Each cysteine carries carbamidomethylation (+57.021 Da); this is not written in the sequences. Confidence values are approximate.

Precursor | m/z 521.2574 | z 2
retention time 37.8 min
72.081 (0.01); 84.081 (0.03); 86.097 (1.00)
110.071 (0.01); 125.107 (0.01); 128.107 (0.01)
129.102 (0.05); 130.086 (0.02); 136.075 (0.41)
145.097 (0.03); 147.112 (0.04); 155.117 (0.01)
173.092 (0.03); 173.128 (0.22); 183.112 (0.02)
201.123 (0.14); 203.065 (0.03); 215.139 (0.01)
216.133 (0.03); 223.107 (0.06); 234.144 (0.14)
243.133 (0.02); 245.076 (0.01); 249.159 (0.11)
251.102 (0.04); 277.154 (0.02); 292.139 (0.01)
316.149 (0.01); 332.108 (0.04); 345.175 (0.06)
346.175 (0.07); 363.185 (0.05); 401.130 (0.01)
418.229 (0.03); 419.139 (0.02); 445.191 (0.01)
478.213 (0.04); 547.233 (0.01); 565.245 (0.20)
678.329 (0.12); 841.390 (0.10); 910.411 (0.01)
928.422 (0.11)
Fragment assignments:
y1+ +K 147.11
y2+ +S 234.14
y3+ +E 363.19
y4+ +D 478.21
y5+ +S 565.25
y6+ +I 678.33
y7+ +Y 841.39
y8+ +S 928.42
b2+ +IS 201.12
y1-H2O+ 129.10
y1-NH3+ 130.09
y2-H2O+ 216.13
y3-H2O+ 345.18
y5-H2O+ 547.23
y8-H2O+ 910.41
b2-H2O+ 183.11
b3-H2O+ 346.18
a2+ 173.13
SD internal 203.07
SY-CO internal 223.11
DE internal 245.08
YI-CO internal 249.16
SY internal 251.10
YI internal 277.15
ISD internal 316.15
SDE internal 332.11
SDES internal 419.14
ISDE internal 445.19
imm(K-NH3) 84.08
imm(L/I) 86.10
imm(Y) 136.08
Sequence: ISYISDESK 0.99
Formula: C45H72N10O18 | Calculated mass: 1040.5026 Da | Mass error: -2.3 ppm | Matched intensity: 94% | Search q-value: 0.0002 | Observed mass: 1040.500 Da | Residues the ladder does not order: none

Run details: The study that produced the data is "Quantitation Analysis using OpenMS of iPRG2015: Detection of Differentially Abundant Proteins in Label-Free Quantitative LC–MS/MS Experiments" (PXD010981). The sample comes from Saccharomyces cerevisiae. Experimental condition: strain: S288c (ATCC 204508); material: tryptic digest of whole cells with spiked-in protein digests; spike-in mixture: sample 1. The proteins underwent trypsin digestion. Tandem mass spectra were obtained on Q Exactive by means of HCD fragmentation.